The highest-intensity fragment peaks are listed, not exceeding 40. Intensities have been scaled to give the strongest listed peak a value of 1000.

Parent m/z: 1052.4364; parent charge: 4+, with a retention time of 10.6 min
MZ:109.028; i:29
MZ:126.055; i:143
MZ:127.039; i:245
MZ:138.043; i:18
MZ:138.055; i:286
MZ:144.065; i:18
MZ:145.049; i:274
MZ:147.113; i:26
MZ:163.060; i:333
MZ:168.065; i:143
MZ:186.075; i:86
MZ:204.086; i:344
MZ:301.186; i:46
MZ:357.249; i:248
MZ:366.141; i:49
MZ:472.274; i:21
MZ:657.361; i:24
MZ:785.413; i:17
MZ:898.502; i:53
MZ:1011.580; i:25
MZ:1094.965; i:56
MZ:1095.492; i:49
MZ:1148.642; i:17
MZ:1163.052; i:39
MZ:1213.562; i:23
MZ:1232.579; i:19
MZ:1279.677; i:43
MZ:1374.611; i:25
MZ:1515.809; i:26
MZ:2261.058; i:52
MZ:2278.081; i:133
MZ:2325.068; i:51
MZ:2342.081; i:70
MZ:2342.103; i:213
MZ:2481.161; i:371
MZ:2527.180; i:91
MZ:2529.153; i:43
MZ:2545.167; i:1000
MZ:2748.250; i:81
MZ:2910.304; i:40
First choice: YGN[Glycan:HexNAc2Hex9]M[Oxidation]TEDHVMHLLQNADPLK
ID confidence: highly likely
Alternative assignments: none in contention
PTMs: an N-glycan of composition HexNAc2Hex9 on N3 and oxidation on M4
Calculated monoisotopic mass: 4205.7173 Da
Precursor mass error: -0.2 ppm
Cleavages seen: 10 of 19
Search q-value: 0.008
Observed mass: 4205.716 Da
Labelled peaks: 138.055 ox HexNAc fragment; 144.065 ox HexNAc fragment; 147.113 y1+; 168.065 ox HexNAc-2H2O; 186.075 ox HexNAc-H2O; 204.086 ox HexNAc; 357.249 y3+; 366.141 ox HexHexNAc; 472.274 y4+; 657.361 y6+; 785.413 y7+; 898.502 y8+; 1011.580 y9+; 1148.642 y10+; 1279.677 y11+; 1515.809 y13+; 2342.081 Y0+; 2545.167 Y1+; 2748.250 Y2+; 2910.304 Y3+

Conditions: Conditions of this sample: material: cells. Proteins were digested with trypsin. Spectra from Orbitrap Fusion Lumos.